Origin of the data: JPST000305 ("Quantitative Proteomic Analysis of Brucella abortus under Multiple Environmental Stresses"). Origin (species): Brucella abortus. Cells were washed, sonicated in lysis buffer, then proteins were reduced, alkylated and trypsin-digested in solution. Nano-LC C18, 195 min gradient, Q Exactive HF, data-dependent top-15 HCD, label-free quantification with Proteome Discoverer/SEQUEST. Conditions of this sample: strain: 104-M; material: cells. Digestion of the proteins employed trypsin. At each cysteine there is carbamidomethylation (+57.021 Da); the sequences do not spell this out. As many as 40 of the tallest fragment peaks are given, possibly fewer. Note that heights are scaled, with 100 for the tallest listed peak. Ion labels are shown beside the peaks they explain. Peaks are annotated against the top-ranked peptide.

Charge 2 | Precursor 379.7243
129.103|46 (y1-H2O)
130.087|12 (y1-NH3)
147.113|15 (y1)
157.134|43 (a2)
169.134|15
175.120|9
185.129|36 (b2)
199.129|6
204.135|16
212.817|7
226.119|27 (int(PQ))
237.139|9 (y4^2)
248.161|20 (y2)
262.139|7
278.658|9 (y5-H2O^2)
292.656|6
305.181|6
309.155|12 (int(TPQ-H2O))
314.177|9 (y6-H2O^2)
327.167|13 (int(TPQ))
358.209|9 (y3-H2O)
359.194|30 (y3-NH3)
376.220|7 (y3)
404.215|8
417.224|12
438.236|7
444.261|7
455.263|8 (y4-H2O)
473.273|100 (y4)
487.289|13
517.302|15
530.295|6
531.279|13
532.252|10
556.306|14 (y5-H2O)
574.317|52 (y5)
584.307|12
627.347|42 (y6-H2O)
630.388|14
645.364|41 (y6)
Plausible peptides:
1. IATPQTK (confidence 0.99)
PTMs: none | Monoisotopic mass: 757.4334 Da | Precursor error: +0.8 ppm | Share of listed intensity explained: 75% | Bonds covered: 6 of 6 | Protein: Outer membrane lipoprotein omp19 (omp19, P0C109) | Position in protein: 107-113 | Residues whose order the peaks leave open: none